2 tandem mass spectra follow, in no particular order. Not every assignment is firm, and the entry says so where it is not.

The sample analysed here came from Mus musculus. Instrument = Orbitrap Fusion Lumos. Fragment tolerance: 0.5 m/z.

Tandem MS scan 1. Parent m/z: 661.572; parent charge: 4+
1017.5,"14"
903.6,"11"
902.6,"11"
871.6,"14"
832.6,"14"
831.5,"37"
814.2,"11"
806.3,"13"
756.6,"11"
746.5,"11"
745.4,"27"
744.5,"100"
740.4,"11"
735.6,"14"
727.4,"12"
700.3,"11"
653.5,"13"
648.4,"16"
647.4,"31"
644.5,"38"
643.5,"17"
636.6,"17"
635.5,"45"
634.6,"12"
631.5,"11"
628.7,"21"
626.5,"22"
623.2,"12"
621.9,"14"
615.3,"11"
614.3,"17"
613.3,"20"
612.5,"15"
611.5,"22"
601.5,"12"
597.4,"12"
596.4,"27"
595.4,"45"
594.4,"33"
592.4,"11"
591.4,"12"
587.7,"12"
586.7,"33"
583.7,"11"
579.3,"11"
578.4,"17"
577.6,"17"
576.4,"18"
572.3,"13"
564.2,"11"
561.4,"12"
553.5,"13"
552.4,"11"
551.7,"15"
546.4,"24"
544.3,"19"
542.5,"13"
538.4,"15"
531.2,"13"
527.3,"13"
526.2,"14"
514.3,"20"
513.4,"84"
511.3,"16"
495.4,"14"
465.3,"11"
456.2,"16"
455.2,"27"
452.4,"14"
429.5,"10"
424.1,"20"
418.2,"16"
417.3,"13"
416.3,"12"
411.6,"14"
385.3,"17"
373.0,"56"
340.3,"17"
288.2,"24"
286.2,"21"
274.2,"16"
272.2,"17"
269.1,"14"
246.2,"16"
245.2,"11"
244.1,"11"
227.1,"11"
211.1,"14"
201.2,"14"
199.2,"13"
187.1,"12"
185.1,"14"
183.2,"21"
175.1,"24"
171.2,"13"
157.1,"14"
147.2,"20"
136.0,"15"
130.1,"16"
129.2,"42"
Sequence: ERPKT(ph)PPSNLSPIEDASPTEELR - possible; else ERPKTPPS(ph)NLSPIEDASPTEELR - unlikely; else ERPKTPPSNLS(ph)PIEDASPTEELR - unlikely
The site of the modification is ambiguous.
Organism: Mus musculus
Annotated peaks for the leading candidate: y6+ at 744.5, y6++ at 373.0, b11-H3PO4++ at 595.4, b11-H2O++ at 635.5, b11++ at 644.5, y7+ at 831.5, b5-H3PO4+ at 594.4, y5+ at 647.4, y6+ M+1 at 745.4, y1+ at 175.1, y4+ at 546.4, y2+ at 288.2, b2+ at 286.2, b9++ at 544.3, y5+ M+1 at 648.4, b15++ at 871.6, y9+ at 1017.5, y7+ M+1 at 832.6, b9-H3PO4++ at 495.4, y3+ at 417.3, y6-NH3+ at 727.4, b14++ at 814.2, y8+ at 902.6

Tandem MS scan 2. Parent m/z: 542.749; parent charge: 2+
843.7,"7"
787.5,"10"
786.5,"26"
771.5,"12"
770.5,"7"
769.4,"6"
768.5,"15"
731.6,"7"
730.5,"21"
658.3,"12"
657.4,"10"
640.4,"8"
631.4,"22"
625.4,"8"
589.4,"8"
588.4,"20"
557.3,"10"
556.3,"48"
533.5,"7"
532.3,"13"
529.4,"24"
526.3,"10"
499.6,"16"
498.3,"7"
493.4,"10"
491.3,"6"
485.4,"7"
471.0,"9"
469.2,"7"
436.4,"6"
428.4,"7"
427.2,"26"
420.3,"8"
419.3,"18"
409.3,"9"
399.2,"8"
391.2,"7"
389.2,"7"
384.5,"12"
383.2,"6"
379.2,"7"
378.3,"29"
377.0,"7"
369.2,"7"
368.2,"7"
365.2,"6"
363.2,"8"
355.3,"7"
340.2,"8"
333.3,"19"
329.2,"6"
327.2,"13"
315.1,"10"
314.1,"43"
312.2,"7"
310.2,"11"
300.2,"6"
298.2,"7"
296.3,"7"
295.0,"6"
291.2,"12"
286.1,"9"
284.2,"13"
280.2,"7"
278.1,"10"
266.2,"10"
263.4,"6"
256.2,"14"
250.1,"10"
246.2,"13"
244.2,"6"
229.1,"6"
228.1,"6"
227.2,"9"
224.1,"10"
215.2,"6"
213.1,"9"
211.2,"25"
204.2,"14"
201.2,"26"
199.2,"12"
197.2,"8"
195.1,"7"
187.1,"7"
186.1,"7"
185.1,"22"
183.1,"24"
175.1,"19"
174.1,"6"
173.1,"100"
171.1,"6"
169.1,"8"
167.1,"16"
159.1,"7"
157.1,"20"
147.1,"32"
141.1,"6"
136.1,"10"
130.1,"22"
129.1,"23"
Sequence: SLES(ph)PLSSGK - probable; else GSSLPSELS(ph)K - unlikely
Share of listed intensity explained: 29%
Backbone bonds with an ion: 7 of 9
Annotated peaks for the leading candidate: a2+ at 173.1, y1+ at 147.1, y4+ at 378.3, b2+ at 201.2, y8-H3PO4+ at 786.5, b2-H2O+ at 183.1, y1-H2O+ at 129.1, y6+ at 588.4, y2+ at 204.2, y3+ at 291.2, y8-H3PO4+ M+1 at 787.5, y7-H3PO4+ at 657.4, b4-H3PO4+ at 399.2, y6+ M+1 at 589.4, b3-H2O+ at 312.2, a4+ at 469.2, y4+ M+1 at 379.2, y5+ at 491.3